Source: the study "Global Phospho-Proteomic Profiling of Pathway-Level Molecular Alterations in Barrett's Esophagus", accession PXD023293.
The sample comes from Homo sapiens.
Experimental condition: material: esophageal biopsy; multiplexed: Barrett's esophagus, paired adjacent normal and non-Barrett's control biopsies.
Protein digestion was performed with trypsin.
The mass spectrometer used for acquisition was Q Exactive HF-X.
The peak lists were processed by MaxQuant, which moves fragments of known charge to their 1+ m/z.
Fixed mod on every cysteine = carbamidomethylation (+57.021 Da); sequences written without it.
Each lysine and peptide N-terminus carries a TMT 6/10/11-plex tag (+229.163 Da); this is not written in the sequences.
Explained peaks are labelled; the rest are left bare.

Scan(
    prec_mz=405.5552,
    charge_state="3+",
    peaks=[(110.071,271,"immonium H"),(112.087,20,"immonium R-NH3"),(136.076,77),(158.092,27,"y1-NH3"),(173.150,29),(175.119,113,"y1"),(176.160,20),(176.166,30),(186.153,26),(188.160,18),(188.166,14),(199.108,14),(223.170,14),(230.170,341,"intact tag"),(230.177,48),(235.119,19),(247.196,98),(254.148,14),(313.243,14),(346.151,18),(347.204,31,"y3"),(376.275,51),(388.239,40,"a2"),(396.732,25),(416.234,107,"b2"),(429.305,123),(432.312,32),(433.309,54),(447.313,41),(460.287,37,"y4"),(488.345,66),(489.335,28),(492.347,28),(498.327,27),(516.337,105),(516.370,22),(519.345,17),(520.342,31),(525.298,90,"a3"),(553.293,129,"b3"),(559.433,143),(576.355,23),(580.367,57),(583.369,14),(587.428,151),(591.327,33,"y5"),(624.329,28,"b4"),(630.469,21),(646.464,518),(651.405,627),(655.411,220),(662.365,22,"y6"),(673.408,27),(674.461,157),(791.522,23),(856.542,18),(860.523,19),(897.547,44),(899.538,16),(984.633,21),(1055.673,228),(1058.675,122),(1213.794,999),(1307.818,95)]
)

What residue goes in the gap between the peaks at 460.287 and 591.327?
The residue mass of methionine (M) is 131.040, which matches the gap of 131.040.

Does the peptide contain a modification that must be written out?
No, nothing to report.

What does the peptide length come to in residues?
It has 9 residues.

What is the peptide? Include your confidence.
GEHAMITAR [near certain]

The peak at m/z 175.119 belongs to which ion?
m/z 175.119 corresponds to y1, i.e. the last residue (R), charge 1+.

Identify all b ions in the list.
b2, b3 and b4.

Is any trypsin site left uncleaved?
There are none.

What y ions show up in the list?
y1, y3, y4, y5 and y6.